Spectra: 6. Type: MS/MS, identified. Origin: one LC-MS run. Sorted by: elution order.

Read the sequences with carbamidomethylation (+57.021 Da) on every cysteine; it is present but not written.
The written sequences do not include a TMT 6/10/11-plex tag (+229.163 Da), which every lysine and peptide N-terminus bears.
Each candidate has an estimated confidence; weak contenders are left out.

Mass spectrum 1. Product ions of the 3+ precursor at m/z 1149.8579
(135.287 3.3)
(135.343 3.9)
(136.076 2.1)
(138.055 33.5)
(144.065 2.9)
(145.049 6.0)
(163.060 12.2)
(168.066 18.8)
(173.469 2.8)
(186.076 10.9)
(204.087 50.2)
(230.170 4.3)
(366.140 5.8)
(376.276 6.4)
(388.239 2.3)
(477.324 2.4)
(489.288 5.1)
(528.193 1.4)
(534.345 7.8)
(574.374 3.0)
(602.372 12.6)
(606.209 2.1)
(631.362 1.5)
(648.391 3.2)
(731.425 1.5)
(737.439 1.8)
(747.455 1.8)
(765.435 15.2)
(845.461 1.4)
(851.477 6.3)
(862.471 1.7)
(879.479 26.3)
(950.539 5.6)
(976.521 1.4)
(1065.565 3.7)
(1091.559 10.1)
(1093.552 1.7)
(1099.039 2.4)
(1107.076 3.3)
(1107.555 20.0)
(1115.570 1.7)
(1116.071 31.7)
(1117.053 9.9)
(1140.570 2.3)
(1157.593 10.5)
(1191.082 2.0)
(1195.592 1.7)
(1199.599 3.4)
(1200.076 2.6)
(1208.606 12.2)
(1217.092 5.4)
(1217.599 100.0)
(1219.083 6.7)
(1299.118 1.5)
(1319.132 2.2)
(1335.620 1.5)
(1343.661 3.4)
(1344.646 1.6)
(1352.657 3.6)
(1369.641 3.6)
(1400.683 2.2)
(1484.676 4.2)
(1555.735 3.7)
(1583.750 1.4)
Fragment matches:
376.276 y_1+
477.324 y_2+
534.345 y_3+
648.391 y_4+
747.455 y_5+
1140.570 y_8+
1352.657 y_10+
388.239 b_2+
489.288 b_3+
602.372 b_4+
765.435 b_5+
879.479 b_6+
1091.559 b_8+
1369.641 b_10+
1484.676 b_11+
1583.750 b_12+
631.362 y_4-NH3+
845.461 y_6-NH3+
1335.620 y_10-NH3+
574.374 a_4+
737.439 a_5+
138.055 oxonium HexNAc fragment
144.065 oxonium HexNAc fragment
168.066 oxonium HexNAc-2H2O
186.076 oxonium HexNAc-H2O
204.087 oxonium HexNAc
366.140 oxonium HexHexNAc
528.193 oxonium Hex2HexNAc
1116.071 Y0++
1217.599 Y1++
606.209 internal PDYDD
136.076 imm. Y
230.170 cleaved tag
Peptide call: GTTLYNPDYDDVN[+1216.4229]GTK [fairly high]

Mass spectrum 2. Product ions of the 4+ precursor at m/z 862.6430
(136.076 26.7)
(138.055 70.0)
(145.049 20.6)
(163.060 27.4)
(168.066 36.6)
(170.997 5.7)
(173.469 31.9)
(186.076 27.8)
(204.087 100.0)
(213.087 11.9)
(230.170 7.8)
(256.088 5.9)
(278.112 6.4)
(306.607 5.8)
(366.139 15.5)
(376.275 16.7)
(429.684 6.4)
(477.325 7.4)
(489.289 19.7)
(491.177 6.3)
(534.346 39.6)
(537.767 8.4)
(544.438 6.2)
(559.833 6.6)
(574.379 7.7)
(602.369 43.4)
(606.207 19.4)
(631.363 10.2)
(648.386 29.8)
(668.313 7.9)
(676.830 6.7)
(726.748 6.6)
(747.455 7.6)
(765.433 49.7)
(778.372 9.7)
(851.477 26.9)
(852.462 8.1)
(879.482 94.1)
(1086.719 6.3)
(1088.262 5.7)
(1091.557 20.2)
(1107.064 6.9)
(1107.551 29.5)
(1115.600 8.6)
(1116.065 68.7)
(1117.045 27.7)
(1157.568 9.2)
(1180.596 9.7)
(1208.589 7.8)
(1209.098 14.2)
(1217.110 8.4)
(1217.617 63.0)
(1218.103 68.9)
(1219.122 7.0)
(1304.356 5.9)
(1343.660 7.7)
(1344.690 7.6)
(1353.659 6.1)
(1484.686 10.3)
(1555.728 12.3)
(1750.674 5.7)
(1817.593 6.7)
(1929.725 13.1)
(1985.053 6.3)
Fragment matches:
376.275 y_1+
477.325 y_2+
534.346 y_3+
648.386 y_4+
747.455 y_5+
676.830 y_10++
489.289 b_3+
602.369 b_4+
765.433 b_5+
879.482 b_6+
1091.557 b_8+
1484.686 b_11+
631.363 y_4-NH3+
668.313 y_10-NH3++
574.379 a_4+
851.477 a_6+
138.055 oxonium HexNAc fragment
168.066 oxonium HexNAc-2H2O
186.076 oxonium HexNAc-H2O
204.087 oxonium HexNAc
366.139 oxonium HexHexNAc
1116.065 Y0++
1217.617 Y1++
213.087 internal PD
278.112 internal YN
491.177 internal PDYD
606.207 internal PDYDD
136.076 imm. Y
230.170 cleaved tag
Peptide call: GTTLYNPDYDDVN[+1216.4229]GTK [fairly high]

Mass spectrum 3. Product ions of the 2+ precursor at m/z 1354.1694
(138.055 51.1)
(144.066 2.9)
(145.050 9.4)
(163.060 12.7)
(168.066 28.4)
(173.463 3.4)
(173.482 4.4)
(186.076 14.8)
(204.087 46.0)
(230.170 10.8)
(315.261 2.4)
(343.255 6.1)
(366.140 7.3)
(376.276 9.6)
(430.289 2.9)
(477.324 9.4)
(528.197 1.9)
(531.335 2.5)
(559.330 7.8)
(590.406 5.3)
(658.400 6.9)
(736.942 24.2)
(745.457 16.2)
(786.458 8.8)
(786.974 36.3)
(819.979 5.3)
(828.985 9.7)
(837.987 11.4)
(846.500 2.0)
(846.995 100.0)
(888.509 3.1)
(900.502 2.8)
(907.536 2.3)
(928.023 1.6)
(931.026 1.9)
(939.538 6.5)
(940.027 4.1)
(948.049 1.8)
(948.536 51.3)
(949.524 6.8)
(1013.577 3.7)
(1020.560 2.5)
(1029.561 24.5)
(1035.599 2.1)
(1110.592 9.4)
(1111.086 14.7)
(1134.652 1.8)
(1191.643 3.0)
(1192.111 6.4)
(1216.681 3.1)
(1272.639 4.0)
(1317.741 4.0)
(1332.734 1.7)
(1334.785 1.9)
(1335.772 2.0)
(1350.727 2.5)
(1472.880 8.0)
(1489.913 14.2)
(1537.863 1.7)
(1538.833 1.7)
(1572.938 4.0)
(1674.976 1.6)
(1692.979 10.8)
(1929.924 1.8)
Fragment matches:
376.276 y_1+
477.324 y_2+
590.406 y_3+
343.255 b_1+
430.289 b_2+
559.330 b_3+
658.400 b_4+
786.458 b_5+
900.502 b_6+
1013.577 b_7+
315.261 a_1+
531.335 a_3+
138.055 oxonium HexNAc fragment
144.066 oxonium HexNAc fragment
168.066 oxonium HexNAc-2H2O
186.076 oxonium HexNAc-H2O
204.087 oxonium HexNAc
366.140 oxonium HexHexNAc
528.197 oxonium Hex2HexNAc
745.457 Y0++
846.995 Y1++
948.536 Y2++
1029.561 Y3++
1110.592 Y4++
1489.913 Y0+
1692.979 Y1+
230.170 cleaved tag
1111.086 Y4++ isotope
Peptide call: LSEVQN[+1216.4229]LTK via the M+1 peak [fairly high]

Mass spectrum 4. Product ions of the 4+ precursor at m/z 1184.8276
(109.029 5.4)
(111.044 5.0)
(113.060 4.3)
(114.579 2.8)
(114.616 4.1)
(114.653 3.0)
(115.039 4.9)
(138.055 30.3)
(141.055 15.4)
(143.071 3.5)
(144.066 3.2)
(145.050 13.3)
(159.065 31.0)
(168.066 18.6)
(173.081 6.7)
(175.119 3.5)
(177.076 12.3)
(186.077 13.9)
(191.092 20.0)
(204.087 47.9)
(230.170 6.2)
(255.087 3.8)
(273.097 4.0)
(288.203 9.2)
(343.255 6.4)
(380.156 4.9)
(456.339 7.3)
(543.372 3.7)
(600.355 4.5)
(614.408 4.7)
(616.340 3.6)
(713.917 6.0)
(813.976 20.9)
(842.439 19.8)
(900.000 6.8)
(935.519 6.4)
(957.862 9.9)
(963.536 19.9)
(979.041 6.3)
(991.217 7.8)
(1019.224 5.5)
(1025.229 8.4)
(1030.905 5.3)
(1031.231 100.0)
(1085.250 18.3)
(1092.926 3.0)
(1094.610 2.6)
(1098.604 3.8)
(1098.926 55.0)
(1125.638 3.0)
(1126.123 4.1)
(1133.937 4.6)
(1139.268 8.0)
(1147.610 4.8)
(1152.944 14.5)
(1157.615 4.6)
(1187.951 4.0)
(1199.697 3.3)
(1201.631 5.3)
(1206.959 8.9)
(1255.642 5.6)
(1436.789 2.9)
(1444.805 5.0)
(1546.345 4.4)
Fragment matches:
175.119 y_1+
288.203 y_2+
616.340 y_5+
343.255 b_1+
456.339 b_2+
543.372 b_3+
614.408 b_4+
138.055 oxonium HexNAc fragment
144.066 oxonium HexNAc fragment
168.066 oxonium HexNAc-2H2O
186.077 oxonium HexNAc-H2O
204.087 oxonium HexNAc
1030.905 Y1+++
1098.604 Y2+++
230.170 cleaved tag
Peptide call: LLSAGNFSAGDTVNIKPQQAELR carrying about 1849 Da of N-glycan of unsettled composition [fairly high]

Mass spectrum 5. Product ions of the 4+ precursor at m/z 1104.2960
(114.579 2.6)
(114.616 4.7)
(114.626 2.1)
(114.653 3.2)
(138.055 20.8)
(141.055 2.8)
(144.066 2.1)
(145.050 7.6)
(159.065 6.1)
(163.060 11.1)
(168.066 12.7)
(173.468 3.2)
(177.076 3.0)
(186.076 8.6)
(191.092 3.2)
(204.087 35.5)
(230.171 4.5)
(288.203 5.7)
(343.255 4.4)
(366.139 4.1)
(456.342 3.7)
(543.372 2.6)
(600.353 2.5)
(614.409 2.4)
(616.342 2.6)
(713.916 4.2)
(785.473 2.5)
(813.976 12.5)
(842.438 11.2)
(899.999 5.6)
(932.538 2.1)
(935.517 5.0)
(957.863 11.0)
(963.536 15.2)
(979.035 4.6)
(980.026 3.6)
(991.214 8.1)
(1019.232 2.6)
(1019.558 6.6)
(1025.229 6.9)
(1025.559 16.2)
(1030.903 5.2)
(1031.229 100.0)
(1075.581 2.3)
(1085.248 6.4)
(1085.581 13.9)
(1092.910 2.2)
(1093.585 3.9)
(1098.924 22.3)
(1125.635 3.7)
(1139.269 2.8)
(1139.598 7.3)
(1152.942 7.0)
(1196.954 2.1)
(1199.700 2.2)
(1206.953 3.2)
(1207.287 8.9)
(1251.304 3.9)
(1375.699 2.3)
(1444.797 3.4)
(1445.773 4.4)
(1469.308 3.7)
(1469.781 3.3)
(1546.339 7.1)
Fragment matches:
288.203 y_2+
616.342 y_5+
842.438 y_7+
1199.700 y_8+
600.353 y_8++
713.916 y_10++
813.976 y_12++
899.999 y_14++
935.517 y_15++
979.035 y_16++
343.255 b_1+
456.342 b_2+
543.372 b_3+
614.409 b_4+
785.473 b_6+
932.538 b_7+
138.055 oxonium HexNAc fragment
144.066 oxonium HexNAc fragment
168.066 oxonium HexNAc-2H2O
186.076 oxonium HexNAc-H2O
204.087 oxonium HexNAc
366.139 oxonium HexHexNAc
963.536 Y0+++
1031.229 Y1+++
1098.924 Y2+++
1152.942 Y3+++
1206.953 Y4+++
1444.797 Y0++
1546.339 Y1++
230.171 cleaved tag
1207.287 Y4+++ isotope
Peptide call: LLSAGNFSAGDTVNIKPEQAELR carrying about 1525 Da of N-glycan of unsettled composition, taking the precursor as the M+1 isotope peak [fairly high]

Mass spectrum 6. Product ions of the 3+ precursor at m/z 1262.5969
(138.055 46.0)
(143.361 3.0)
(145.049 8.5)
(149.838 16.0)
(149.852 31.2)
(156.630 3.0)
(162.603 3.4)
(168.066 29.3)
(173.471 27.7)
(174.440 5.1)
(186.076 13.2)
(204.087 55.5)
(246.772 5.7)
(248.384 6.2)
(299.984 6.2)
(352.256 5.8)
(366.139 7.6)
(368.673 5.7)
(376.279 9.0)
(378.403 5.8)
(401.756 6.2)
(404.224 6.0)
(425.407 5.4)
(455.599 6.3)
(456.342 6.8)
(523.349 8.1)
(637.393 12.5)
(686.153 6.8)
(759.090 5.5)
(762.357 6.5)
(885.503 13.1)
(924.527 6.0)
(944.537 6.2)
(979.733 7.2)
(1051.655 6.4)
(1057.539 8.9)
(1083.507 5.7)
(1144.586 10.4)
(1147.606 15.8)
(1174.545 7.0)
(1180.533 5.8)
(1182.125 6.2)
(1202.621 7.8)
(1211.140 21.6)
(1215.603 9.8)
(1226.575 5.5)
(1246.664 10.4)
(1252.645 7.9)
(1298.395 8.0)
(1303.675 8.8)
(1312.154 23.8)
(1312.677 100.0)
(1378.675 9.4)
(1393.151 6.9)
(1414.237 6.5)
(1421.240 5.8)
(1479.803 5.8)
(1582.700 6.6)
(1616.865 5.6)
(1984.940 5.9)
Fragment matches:
376.279 y_1+
523.349 y_2+
637.393 y_3+
885.503 y_5+
1057.539 y_7+
1144.586 y_8+
1215.603 y_9+
1378.675 y_10+
456.342 b_2+
944.537 b_7+
138.055 oxonium HexNAc fragment
168.066 oxonium HexNAc-2H2O
186.076 oxonium HexNAc-H2O
204.087 oxonium HexNAc
366.139 oxonium HexHexNAc
1211.140 Y0++
1312.677 Y1++
1414.237 Y2++
Peptide call: LLGNTTDVYASGDTFNFK plus an N-glycan near 1362 Da; its composition is open, taking the precursor as the M+2 isotope peak [fairly high]

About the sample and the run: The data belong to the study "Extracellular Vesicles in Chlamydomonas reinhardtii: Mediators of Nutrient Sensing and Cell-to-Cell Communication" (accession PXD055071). Species sampled: Chlamydomonas reinhardtii. Sample details: material: extracellular vesicles from culture medium. The proteins were cleaved with trypsin. Acquisition: HCD on Orbitrap Fusion.